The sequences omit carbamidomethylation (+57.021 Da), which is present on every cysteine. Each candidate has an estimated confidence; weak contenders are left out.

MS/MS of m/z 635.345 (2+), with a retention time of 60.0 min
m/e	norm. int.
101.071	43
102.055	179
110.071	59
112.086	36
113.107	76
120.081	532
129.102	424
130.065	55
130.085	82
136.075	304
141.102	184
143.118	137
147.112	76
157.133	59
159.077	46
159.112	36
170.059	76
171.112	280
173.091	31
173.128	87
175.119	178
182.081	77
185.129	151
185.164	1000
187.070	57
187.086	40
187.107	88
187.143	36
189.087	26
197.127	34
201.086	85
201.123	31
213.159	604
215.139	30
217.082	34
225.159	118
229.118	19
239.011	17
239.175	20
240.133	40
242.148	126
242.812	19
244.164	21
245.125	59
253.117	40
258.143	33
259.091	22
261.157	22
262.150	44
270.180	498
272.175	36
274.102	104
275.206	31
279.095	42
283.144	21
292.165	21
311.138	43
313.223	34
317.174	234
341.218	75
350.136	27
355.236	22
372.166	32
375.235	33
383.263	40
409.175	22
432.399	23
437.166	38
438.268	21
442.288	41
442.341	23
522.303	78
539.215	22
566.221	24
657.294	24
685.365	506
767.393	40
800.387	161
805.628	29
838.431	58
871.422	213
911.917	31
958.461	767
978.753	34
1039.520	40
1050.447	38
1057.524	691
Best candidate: VLVSADYFISR
Conf.: 99%
Alternatives: none
Formula: C59H92N14O17
Theoretical neutral mass: 1268.6765 Da
Share of listed intensity explained: 59%
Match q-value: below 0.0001
Identified fragments: 175.119 y1, 262.150 y2, 375.235 y3, 522.303 y4, 685.365 y5, 800.387 y6, 871.422 y7, 958.461 y8, 1057.524 y9, 213.159 b2, 245.125 y2-NH3, 1039.520 y9-H2O, 185.164 a2, 159.077 int. SA, 159.112 int. VS-CO, 173.128 int. IS-CO, 187.070 int. AD, 187.107 int. VS, 201.123 int. IS, 240.133 int. VSA-H2O, 258.143 int. VSA, 261.157 int. FI, 274.102 int. SAD, 279.095 int. DY, 283.144 int. YF-CO, 311.138 int. YF, 350.136 int. ADY, 437.166 int. SADY, 112.086 imm R-NH3, 120.081 imm F, 136.075 imm Y

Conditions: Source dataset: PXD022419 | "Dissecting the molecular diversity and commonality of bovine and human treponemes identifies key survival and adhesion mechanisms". The sample: material: cell pellet. Proteins were subjected to digestion with trypsin. Source instrument: Q Exactive.